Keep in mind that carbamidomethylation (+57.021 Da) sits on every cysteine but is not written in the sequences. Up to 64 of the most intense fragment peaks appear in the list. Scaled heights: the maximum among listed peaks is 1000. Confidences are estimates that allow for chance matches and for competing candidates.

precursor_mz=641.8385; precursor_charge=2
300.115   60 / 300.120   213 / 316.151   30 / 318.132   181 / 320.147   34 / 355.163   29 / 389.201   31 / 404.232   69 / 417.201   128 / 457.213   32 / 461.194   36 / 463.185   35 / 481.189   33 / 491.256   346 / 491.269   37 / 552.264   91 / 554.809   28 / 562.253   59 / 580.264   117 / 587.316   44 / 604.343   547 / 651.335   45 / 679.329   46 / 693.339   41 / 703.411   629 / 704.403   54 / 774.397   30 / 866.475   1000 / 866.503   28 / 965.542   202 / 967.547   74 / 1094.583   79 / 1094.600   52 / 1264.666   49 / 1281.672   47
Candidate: TSEVYVLSQTR
Certainty: 0.99
Competing matches: nothing close
Error: +4.6 ppm; Explained intensity: 85%; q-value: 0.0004; Order not shown by the fragments: T1-S2, Q9-R11
Annotation:
* 866.475 = y7
* 703.411 = y6
* 604.343 = y5
* 491.256 = y4
* 300.120 = b3-H2O
* 965.542 = y8
* 318.132 = b3
* 417.201 = b4
* 580.264 = b5
* 552.264 = a5
* 1094.583 = y9
* 404.232 = y3
* 562.253 = b5-H2O
* 679.329 = b6
* 651.335 = a6
* 587.316 = y5-NH3
* 389.201 = a4
* 774.397 = b7-H2O
* 316.151 = int. SEV

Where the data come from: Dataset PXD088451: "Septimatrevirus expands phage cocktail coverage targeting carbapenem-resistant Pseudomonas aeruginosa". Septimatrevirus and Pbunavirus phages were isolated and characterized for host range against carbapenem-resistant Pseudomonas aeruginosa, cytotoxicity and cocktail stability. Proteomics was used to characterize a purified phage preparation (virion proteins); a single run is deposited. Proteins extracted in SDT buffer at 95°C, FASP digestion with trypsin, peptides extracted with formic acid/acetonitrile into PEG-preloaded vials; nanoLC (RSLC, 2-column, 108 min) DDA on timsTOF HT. Cleavage enzyme: trypsin. For these measurements the instrument was timsTOF HT.